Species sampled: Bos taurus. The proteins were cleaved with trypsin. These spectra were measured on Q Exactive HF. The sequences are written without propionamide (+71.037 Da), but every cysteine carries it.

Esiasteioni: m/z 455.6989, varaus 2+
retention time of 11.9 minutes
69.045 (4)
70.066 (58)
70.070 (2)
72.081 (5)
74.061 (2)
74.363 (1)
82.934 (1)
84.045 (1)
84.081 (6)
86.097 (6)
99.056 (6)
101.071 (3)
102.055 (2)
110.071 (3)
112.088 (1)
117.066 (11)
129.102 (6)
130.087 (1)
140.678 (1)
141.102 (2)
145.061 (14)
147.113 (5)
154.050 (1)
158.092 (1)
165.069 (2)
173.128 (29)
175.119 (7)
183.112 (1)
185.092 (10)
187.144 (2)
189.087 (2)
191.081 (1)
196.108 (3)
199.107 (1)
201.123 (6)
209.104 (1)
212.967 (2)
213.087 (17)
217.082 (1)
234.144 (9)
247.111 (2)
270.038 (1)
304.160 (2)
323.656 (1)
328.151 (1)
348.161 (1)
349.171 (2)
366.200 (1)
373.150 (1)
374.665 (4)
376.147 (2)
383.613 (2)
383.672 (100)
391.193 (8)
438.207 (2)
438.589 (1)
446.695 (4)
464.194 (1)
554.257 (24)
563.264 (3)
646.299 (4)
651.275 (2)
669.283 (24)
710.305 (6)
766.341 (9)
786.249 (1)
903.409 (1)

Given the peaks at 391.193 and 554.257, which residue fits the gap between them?
Delta = 163.064; match: tyrosine (Y) (residue mass 163.063).

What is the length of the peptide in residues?
8 amino acid residues.

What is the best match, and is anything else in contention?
{"GSPDYSER": "99%"}

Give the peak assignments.
70.07 immonium P
84.05 immonium E-H2O
102.06 immonium E
112.09 immonium R-NH3
117.07 a2
145.06 b2
158.09 y1-NH3
175.12 y1
185.09 int SP
189.09 int SE-CO
213.09 int PD
217.08 int SE
304.16 y2
374.67 y6-H2O^2
376.15 int PDY
383.67 y6^2
391.19 y3
446.70 precursor-H2O^2
554.26 y4
651.28 y5-H2O
669.28 y5
766.34 y6
Probable second peptide in the scan: TVM(+15.99)VDDSK/2 at m/z 455.71, with y1 147.11, b2 201.12, y2 234.14, b3 348.16, y3 349.17, y5 563.26, y6 710.31